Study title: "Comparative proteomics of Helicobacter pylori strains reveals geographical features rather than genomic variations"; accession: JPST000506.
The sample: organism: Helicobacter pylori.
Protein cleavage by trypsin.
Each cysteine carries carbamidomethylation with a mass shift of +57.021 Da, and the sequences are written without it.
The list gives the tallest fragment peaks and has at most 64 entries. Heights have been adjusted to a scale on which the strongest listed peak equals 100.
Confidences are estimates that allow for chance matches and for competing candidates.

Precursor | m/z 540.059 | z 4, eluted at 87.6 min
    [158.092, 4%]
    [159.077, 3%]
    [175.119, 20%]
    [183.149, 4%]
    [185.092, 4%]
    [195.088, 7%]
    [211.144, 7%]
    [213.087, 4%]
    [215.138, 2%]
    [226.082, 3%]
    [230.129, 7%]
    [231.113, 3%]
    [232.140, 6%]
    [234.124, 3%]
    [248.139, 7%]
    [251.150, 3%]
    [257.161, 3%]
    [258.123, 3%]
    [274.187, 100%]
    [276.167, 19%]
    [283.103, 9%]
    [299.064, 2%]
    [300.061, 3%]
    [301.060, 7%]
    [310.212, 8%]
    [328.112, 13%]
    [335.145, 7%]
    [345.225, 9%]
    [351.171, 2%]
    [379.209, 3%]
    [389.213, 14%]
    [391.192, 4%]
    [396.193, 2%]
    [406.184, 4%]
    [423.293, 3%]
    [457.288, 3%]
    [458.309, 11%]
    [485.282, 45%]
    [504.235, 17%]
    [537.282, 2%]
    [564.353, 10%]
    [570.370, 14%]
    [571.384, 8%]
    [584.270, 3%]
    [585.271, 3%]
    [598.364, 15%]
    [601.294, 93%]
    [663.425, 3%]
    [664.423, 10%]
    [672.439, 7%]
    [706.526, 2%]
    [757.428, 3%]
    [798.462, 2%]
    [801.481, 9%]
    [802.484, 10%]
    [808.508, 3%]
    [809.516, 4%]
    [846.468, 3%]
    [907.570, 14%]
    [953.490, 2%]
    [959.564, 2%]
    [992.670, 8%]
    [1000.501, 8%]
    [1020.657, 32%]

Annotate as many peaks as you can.
175.119  y1
274.187  y2
389.213  y3
504.235  y4
601.294  y5
1000.501  y10
485.282  b4
598.364  b5
808.508  b7
907.570  b8
1020.657  b9
158.092  y1-NH3
257.161  y2-NH3
584.270  y5-NH3
457.288  a4
570.370  a5
159.077  int AS
183.149  int IP-CO
185.092  int PD-CO
195.088  int HG
211.144  int IP
213.087  int PD
215.138  int LT
251.150  int LH
310.212  int PLV
328.112  int PDD
379.209  int LHGA
423.293  int IPLV

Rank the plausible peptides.
RLTNIPLVLHGASAIPDDVR (confidence 0.99)
Apparently also in the isolation window: QFETLILGR, 2+, precursor 538.81. Ions: y2 232.140, y3 345.225, y4 458.309, y6 672.439, y7 801.481